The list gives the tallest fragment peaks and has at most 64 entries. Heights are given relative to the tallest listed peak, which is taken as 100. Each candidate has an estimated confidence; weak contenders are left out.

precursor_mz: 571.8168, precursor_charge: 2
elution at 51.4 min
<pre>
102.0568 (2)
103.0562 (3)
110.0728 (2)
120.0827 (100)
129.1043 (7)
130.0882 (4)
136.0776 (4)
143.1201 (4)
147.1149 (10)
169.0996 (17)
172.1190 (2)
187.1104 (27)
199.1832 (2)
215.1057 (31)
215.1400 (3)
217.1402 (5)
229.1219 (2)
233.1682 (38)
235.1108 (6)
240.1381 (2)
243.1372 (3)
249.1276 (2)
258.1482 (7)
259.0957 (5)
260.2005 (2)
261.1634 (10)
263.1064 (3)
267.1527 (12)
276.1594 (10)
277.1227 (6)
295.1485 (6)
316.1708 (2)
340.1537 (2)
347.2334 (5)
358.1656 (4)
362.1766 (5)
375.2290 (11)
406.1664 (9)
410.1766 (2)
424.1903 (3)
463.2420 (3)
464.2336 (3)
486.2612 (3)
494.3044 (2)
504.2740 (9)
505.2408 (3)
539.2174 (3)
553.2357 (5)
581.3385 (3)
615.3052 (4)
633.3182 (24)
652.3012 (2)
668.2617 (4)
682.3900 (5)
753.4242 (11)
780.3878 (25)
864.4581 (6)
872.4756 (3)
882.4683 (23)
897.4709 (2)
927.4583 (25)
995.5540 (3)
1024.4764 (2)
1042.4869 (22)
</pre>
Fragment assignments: 147.1149 -> y_1 | 260.2005 -> y_2 | 347.2334 -> y_3 | 494.3044 -> y_4 | 581.3385 -> y_5 | 682.3900 -> y_6 | 753.4242 -> y_7 | 882.4683 -> y_8 | 995.5540 -> y_9 | 261.1634 -> b_2 | 129.1043 -> y_1-H2O | 130.0882 -> y_1-NH3 | 864.4581 -> y_8-H2O | 233.1682 -> a_2 | 102.0568 -> imm E | 120.0827 -> imm F
Best hit: FLEATSFSLK (prob. 0.99)
Modified residues: none
Theoretical neutral mass: 1141.6019 Da
Error: +15.0 ppm
Intensity explained: 40%
Backbone bonds with an ion: 9 of 9
Neutral mass: 1141.619 Da
Order not fixed by the main ion series: none
Apparently also in the isolation window: VDFFEEVEK (2+), giving 215.1057 -> b_2 | 276.1594 -> y_2 | 362.1766 -> b_3 | 375.2290 -> y_3 | 504.2740 -> y_4 | 633.3182 -> y_5 | 780.3878 -> y_6 | 927.4583 -> y_7 | 1042.4869 -> y_8

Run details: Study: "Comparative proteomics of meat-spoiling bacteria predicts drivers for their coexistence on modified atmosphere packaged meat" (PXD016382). Recorded for this sample: material: bacterial cells; medium: meat simulation medium; time: exponential growth phase. Proteins were cut into peptides with trypsin. Instrument: Q Exactive HF-X; fragmentation: HCD.